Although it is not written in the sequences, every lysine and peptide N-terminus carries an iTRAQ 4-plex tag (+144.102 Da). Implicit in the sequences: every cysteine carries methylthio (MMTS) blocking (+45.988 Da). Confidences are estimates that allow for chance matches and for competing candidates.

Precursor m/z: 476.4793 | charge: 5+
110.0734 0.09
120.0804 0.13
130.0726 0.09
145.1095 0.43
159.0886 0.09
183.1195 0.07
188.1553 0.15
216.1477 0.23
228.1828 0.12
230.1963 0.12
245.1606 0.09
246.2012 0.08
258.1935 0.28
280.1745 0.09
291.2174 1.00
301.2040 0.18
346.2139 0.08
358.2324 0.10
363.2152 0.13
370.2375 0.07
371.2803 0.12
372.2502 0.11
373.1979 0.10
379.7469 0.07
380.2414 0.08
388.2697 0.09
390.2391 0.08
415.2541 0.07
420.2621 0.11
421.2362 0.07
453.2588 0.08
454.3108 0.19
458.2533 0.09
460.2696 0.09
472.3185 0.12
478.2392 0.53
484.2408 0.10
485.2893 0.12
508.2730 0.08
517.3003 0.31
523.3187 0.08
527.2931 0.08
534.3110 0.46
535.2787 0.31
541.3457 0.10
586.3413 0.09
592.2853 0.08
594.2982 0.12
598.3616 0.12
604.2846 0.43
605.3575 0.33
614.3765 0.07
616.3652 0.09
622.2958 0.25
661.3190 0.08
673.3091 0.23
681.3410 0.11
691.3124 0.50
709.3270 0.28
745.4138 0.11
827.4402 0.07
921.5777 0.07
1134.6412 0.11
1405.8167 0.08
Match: LLTSGENIKVFNRTPEK
Estimated confidence: very high, 99%
Modifications: only the fixed ones | Elemental formula: C98[13C]9H180N27[15N]3O30 | Mass error: -3.9 ppm | Share of listed intensity explained: 31% | Bond coverage: 8 of 16 | Protein's organism: Acidithiobacillus ferrooxidans
Ions assigned: y1 = 291.2174, y2 = 420.2621, y3 = 517.3003, y8 = 1134.6412, b1 = 258.1935, b2 = 371.2803, b3 = 472.3185, b6 = 745.4138, b3-H2O = 454.3108, b4-H2O = 541.3457, b5-H2O = 598.3616, a1 = 230.1963, immonium F = 120.0804, cleaved tag = 145.1095

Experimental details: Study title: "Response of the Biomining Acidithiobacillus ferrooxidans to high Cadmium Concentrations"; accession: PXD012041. Species of origin: Acidithiobacillus ferrooxidans ATCC 53993. The study asks how the biomining acidophile Acidithiobacillus ferrooxidans ATCC 53993 copes with high cadmium concentrations. Cells grown without cadmium, cells adapted to 100 mM CdSO4 and cells given a 60 min shock in 75 mM CdSO4 were compared by iTRAQ 4-plex quantitative proteomics. The three labelled samples were pooled into one mix, which was injected three times as technical replicates. Sample details: strain: ATCC 53993; material: cells; itraq mix: control (114), adapted to 100 mM CdSO4 (115), 60 min shock in 75 mM CdSO4 (116). Protein digestion was performed with trypsin. Mass spectrometer: TripleTOF 5600.